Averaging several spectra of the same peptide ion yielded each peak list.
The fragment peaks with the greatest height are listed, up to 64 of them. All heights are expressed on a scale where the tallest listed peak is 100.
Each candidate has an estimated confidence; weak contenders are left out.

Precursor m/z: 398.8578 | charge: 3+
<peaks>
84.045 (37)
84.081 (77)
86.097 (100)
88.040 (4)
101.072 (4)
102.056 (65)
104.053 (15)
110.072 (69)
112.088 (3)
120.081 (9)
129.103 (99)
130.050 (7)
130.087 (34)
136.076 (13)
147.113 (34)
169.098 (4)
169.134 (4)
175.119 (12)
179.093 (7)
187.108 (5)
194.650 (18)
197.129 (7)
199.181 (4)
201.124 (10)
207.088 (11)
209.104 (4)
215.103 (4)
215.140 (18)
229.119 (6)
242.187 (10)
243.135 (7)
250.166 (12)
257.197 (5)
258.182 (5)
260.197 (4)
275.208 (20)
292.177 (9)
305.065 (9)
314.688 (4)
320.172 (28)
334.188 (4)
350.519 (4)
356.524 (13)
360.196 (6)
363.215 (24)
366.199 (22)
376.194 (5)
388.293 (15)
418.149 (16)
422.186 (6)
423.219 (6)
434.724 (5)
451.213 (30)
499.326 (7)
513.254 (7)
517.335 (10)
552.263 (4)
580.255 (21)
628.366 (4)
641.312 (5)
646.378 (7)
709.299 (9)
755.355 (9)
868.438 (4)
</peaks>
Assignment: SH(+79.97)LMEELKK
Chance of being right: 99%
Modifications: phosphorylation on H2 | Elemental formula: C48H84N13O18PS | Matched intensity: 66% | Backbone bonds with an ion: 7 of 8 | Taxon: Escherichia coli | Stretches of unproven order: S1-H2
Fragment assignments:
<peaks>
84.045 (37) <E-H2O immonium>
84.081 (77) <K-NH3 immonium>
86.097 (100) <L/I immonium>
88.040 (4) <unknown>
101.072 (4) <unknown>
102.056 (65) <E immonium>
104.053 (15) <M immonium>
110.072 (69) <H immonium>
112.088 (3) <unknown>
120.081 (9) <unknown>
129.103 (99) <y1-H2O>
130.050 (7) <unknown>
130.087 (34) <y1-NH3>
136.076 (13) <unknown>
147.113 (34) <y1>
169.098 (4) <unknown>
169.134 (4) <unknown>
175.119 (12) <unknown>
179.093 (7) <unknown>
187.108 (5) <unknown>
194.650 (18) <y3++>
197.129 (7) <unknown>
199.181 (4) <unknown>
201.124 (10) <unknown>
207.088 (11) <unknown>
209.104 (4) <unknown>
215.103 (4) <unknown>
215.140 (18) <unknown>
229.119 (6) <unknown>
242.187 (10) <unknown>
243.135 (7) <unknown>
250.166 (12) <y4-H2O++>
257.197 (5) <y2-H2O>
258.182 (5) <y2-NH3>
260.197 (4) <unknown>
275.208 (20) <y2>
292.177 (9) <unknown>
305.065 (9) <b2>
314.688 (4) <y5-H2O++>
320.172 (28) <unknown>
334.188 (4) <unknown>
350.519 (4) <unknown>
356.524 (13) <unknown>
360.196 (6) <unknown>
363.215 (24) <unknown>
366.199 (22) <prec-H3PO4+++>
376.194 (5) <unknown>
388.293 (15) <y3>
418.149 (16) <b3>
422.186 (6) <unknown>
423.219 (6) <unknown>
434.724 (5) <unknown>
451.213 (30) <unknown>
499.326 (7) <y4-H2O>
513.254 (7) <unknown>
517.335 (10) <y4>
552.263 (4) <unknown>
580.255 (21) <unknown>
628.366 (4) <y5-H2O>
641.312 (5) <unknown>
646.378 (7) <y5>
709.299 (9) <unknown>
755.355 (9) <unknown>
868.438 (4) <unknown>
</peaks>

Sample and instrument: Source species: Escherichia coli. Ions fragmented via HCD.